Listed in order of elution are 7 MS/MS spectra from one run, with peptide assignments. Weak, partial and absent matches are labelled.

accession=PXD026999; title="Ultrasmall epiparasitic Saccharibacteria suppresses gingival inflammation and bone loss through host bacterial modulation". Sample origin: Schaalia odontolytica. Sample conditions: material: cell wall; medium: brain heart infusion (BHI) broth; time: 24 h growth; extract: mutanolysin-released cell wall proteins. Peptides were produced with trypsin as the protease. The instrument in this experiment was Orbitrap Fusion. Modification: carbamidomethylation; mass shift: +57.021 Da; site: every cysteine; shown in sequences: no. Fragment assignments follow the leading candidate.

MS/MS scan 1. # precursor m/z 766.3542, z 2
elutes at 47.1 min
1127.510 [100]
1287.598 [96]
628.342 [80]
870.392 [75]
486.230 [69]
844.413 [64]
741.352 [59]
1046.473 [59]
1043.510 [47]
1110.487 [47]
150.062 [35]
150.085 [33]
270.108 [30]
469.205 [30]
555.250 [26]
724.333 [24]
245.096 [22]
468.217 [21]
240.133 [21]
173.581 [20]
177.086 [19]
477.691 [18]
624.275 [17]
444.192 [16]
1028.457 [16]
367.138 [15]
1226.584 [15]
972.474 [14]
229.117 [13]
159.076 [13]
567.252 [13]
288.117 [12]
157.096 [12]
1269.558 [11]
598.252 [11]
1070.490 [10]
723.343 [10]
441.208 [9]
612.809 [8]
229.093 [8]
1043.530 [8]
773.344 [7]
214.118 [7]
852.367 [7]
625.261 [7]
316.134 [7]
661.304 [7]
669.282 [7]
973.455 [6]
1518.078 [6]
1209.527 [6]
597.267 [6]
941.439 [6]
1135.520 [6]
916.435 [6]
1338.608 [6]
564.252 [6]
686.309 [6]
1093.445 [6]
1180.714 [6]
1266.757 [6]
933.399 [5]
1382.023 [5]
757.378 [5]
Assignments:
177.09	y(2)
1046.47	y(12)
159.08	b(2)
486.23	b(5)
741.35	b(8)
1070.49	b(12)
1127.51	b(13)
1226.58	b(14)
288.12	y(3)-H2O
773.34	y(9)-H2O
1028.46	y(12)-H2O
240.13	b(3)-H2O
468.22	b(5)-H2O
469.21	b(5)-NH3
723.34	b(8)-H2O
724.33	b(8)-NH3
1110.49	b(13)-NH3
1338.61	b(15)-NH3
229.09	internal GGN
Top hit: ASVNNPSAGGNTGVEAS
Estimated confidence: 90%
Chemical formula: C60H98N20O27

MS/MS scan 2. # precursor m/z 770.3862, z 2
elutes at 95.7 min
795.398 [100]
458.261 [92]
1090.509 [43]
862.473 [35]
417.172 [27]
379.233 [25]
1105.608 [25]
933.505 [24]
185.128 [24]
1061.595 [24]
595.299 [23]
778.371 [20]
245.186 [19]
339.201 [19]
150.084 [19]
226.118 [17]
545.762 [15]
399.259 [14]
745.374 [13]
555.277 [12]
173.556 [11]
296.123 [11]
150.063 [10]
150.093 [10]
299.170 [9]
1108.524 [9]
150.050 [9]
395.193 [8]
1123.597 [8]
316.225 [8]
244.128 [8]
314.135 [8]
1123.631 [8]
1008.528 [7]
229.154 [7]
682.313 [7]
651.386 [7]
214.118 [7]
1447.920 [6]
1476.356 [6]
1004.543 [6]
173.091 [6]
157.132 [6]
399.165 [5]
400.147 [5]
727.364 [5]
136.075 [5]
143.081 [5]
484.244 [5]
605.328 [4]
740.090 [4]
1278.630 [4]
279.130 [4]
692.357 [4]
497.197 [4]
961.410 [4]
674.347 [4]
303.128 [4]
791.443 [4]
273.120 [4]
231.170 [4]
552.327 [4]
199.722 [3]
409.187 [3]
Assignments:
745.37	y(8)
1123.60	y(12)
303.13	b(4)
417.17	b(5)
682.31	b(8)
795.40	b(9)
1108.52	b(12)
1278.63	b(14)
173.09	y(2)-H2O
244.13	y(3)-H2O
727.36	y(8)-H2O
1008.53	y(11)-H2O
399.17	b(5)-H2O
400.15	b(5)-NH3
497.20	b(6)-NH3
778.37	b(9)-NH3
1090.51	b(12)-H2O
214.12	internal AAA
296.12	internal PES-H2O
314.14	internal PES
379.23	internal PPAL
555.28	internal PESVAA
605.33	internal PPALPE
Top hit: SSGANPPALPESVAAAT
Estimated confidence: 90%
Chemical formula: C65H106N18O25
Protein: Phosphoribosylaminoimidazole-succinocarboxamide synthase (purC, A0A0V8RYE4)
Taxon: Schaalia odontolytica

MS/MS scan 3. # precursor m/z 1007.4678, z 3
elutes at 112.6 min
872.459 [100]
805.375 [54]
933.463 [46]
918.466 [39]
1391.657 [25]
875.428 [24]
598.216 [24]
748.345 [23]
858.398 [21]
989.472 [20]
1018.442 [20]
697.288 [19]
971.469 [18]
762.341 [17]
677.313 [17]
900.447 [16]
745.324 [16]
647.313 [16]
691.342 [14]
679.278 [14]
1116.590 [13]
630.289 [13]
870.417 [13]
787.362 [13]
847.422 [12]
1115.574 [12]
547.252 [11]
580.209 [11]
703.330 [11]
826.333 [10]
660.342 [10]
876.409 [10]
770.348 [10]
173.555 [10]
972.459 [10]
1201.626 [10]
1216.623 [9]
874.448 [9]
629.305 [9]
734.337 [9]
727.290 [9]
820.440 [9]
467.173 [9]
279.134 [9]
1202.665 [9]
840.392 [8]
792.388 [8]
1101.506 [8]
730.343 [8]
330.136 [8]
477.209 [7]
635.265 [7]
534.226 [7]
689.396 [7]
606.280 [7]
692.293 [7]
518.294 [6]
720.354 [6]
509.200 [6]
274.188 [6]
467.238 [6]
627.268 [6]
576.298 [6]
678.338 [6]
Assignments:
872.46	y(9)
1115.57	y(12)
1216.62	y(13)
745.32	b(8)
1018.44	b(11)
Top hit: AVSPSDSTDSAPAEAEESATGSVPAQGVTGSR selected as M+2
Estimated confidence: 60%

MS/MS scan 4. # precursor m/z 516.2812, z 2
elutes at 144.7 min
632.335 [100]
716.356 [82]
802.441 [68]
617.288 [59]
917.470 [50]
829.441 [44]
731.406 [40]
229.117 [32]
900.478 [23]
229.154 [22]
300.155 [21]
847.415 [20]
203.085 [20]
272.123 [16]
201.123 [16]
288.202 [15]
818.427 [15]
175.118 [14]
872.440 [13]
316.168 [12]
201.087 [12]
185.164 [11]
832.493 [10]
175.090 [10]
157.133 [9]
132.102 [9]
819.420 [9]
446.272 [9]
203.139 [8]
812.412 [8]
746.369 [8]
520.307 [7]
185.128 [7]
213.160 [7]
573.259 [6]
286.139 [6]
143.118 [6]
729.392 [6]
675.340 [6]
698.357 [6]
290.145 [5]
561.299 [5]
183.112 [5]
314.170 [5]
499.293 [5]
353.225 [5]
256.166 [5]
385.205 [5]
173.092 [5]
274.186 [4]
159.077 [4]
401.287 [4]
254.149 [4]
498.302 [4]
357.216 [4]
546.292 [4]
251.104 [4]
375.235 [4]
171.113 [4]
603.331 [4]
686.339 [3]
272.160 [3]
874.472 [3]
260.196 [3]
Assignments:
175.12	y(1)
288.20	y(2)
375.24	y(3)
446.27	y(4)
632.34	y(6)
731.41	y(7)
802.44	y(8)
917.47	y(9)
229.12	b(2)
300.16	b(3)
499.29	y(5)-H2O
201.12	a(2)
272.16	a(3)
286.14	internal DAV
Top hit: LDAVDAASLR selected as M+1
Estimated confidence: 98%
Chemical formula: C43H75N13O16
Protein: Large ribosomal subunit protein bL19 (rplS, A0A6N2U0P5)
Taxon: Schaalia odontolytica

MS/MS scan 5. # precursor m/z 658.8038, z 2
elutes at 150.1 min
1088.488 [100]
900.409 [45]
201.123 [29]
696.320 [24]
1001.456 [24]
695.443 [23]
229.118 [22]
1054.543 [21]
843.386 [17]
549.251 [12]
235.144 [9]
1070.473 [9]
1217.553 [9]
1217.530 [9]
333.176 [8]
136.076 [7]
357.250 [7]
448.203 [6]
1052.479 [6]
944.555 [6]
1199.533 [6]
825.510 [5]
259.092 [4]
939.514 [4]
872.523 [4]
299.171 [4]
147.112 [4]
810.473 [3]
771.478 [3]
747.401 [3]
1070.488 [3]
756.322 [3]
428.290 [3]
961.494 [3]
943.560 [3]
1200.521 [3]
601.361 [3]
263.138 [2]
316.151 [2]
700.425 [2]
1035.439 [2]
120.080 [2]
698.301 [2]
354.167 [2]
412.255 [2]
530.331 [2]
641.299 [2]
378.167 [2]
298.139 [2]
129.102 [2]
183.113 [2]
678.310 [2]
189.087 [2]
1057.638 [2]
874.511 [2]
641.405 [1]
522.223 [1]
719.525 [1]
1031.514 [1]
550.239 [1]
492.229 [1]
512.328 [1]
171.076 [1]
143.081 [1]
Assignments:
147.11	y(1)
333.18	y(3)
448.20	y(4)
549.25	y(5)
696.32	y(6)
843.39	y(7)
900.41	y(8)
1001.46	y(9)
1088.49	y(10)
1217.53	y(11)
229.12	b(2)
316.15	b(3)
129.10	y(1)-H2O
678.31	y(6)-H2O
492.23	y(9)-H2O 2+
1070.47	y(10)-H2O
298.14	b(3)-H2O
201.12	a(2)
171.08	internal ST-H2O
189.09	internal ST
120.08	imm F
Top hit: VESTGFFTDGEK
Estimated confidence: 99%
Chemical formula: C58H85N13O22

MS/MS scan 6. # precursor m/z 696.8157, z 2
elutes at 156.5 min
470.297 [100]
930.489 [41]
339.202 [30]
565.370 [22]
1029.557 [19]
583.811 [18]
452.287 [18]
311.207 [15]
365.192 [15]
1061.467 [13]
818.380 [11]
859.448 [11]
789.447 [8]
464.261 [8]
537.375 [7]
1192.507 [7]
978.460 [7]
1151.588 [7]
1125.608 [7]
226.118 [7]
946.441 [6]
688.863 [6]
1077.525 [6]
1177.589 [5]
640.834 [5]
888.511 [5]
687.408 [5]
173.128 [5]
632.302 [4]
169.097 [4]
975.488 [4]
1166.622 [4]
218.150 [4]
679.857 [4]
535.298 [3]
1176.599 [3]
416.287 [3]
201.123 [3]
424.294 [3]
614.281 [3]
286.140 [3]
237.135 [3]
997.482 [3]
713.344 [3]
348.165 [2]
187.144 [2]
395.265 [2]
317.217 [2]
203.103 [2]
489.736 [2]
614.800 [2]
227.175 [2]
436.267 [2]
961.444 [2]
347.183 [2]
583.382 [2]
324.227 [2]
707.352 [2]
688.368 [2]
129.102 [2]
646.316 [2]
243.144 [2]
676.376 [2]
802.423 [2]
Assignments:
632.30	y(5)
818.38	y(6)
946.44	y(7)
1061.47	y(8)
1192.51	y(9)
201.12	b(2)
173.13	a(2)
Top hit: SLMDQWDENVR
Estimated confidence: 85%
Chemical formula: C58H89N17O21S
Protein: ESAT-6-like protein (APY09_04240, A0A0V8RZP9)
Taxon: Schaalia odontolytica

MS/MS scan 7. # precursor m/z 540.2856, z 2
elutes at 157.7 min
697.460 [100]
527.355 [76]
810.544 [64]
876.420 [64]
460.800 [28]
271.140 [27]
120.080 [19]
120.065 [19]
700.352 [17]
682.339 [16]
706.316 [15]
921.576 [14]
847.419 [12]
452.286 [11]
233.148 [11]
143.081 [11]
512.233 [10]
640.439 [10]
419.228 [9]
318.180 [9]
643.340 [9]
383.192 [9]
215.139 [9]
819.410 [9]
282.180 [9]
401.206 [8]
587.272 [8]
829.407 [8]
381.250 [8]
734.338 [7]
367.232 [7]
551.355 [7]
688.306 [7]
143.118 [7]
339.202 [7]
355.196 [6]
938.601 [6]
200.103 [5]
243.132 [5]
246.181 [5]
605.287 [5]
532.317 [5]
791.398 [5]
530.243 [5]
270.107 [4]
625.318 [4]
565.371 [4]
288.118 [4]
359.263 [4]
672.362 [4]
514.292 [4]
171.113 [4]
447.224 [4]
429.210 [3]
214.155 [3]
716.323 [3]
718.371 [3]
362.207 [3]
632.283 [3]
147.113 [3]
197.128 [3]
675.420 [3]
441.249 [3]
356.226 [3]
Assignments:
120.07	y(1)
233.15	y(2)
288.12	b(3)
401.21	b(4)
530.24	b(5)
643.34	b(6)
700.35	b(7)
847.42	b(8)
215.14	y(2)-H2O
362.21	y(3)-H2O
419.23	y(4)-H2O
532.32	y(5)-H2O
270.11	b(3)-H2O
383.19	b(4)-H2O
512.23	b(5)-H2O
625.32	b(6)-H2O
682.34	b(7)-H2O
829.41	b(8)-H2O
318.18	internal LGF
447.22	internal ELGF
120.08	imm F
Top hit: ESALELGFLT
Estimated confidence: 99%
Chemical formula: C49H78N10O17